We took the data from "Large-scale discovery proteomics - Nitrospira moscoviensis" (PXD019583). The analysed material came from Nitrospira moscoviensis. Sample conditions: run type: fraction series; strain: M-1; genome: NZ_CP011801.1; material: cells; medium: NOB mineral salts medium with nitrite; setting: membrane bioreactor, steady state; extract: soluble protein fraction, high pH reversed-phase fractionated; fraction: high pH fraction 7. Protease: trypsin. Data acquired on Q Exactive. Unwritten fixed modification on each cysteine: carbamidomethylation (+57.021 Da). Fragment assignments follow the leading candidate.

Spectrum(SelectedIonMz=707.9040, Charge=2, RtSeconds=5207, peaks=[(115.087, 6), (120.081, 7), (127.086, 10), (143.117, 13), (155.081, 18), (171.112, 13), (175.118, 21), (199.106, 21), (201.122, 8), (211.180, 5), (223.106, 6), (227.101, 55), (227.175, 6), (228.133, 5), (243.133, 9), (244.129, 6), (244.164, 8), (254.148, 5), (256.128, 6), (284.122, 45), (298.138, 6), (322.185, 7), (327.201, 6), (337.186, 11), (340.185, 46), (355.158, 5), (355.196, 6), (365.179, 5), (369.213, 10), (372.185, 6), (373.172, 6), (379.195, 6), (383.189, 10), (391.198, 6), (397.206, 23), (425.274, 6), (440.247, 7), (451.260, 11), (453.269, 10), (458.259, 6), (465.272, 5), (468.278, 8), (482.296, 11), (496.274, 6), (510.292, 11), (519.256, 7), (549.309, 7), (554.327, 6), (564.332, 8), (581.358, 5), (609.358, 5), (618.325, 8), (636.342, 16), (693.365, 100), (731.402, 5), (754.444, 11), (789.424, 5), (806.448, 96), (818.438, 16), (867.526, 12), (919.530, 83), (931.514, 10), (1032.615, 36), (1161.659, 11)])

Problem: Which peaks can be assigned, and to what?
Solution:
mz,ion
175.12,y_1+
322.19,y_2+
549.31,y_4+
636.34,y_5+
693.37,y_6+
806.45,y_7+
919.53,y_8+
1032.62,y_9+
1161.66,y_10+
254.15,b_3+
383.19,b_4+
496.27,b_5+
609.36,b_6+
618.33,y_5-H2O+
789.42,y_7-NH3+
451.26,y_8-H2O++
365.18,b_4-H2O+
355.20,a_4+
468.28,a_5+
127.09,internal-GP-CO
143.12,internal-IG-CO
155.08,internal-GP
171.11,internal-IG
199.11,internal-PE-CO
227.10,internal-PE
227.18,internal-LL
228.13,internal-NI
243.13,internal-EL
284.12,internal-GPE
340.19,internal-PEL
372.19,internal-IGSN
397.21,internal-GPEL
453.27,internal-PELL
120.08,F immonium

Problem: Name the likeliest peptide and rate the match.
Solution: VGPELLIGSNIFR
Estimated probability: 99%
Other possibilities: none